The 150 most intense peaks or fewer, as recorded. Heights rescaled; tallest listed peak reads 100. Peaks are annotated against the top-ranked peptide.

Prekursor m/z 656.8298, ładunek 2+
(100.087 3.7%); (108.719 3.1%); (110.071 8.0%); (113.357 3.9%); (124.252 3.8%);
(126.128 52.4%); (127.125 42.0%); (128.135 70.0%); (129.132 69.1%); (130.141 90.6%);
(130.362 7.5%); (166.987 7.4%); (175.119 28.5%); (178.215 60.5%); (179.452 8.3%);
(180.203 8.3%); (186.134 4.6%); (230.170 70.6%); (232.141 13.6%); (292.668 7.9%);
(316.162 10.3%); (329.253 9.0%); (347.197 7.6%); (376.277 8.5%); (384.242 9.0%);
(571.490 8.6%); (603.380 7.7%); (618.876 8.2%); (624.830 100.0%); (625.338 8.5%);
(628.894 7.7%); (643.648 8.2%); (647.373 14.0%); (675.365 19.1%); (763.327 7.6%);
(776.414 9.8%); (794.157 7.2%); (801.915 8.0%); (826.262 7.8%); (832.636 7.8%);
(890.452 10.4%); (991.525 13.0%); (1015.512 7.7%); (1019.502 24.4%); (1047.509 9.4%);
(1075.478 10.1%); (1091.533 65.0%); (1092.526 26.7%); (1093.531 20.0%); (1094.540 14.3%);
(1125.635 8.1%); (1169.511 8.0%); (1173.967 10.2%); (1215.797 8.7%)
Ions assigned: y1 = 175.12; b2 = 384.24; b5 = 675.37; b6 = 776.41; b7 = 890.45; a5 = 647.37; p-CH4SO^2+ = 624.83; whole tag = 230.17; tag reporter = 126.13; tag reporter = 127.13; tag reporter = 128.14; tag reporter = 129.13; tag reporter = 130.14
Hits:
- (tmt)-PGSGFTNTM(ox)R: fairly high, 85%
Modifications: a TMT 6/10/11-plex tag on the N-terminus and oxidation on M9 | Theoretical neutral mass: 1311.6444 Da | Precursor error: +0.5 ppm | Bonds covered: 5 of 9 | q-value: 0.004 | Protein match: Pyruvate kinase PKM (Pkm, P52480)

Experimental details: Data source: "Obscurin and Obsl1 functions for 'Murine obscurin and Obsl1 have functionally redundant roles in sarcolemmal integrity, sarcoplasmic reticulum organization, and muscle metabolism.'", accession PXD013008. The origin of the sample is Mus musculus. Conditions of this sample: run type: fraction series; material: soleus muscle. The peptides come from proteins digested with trypsin. Tandem mass spectra were obtained on LTQ Orbitrap Elite by means of HCD fragmentation.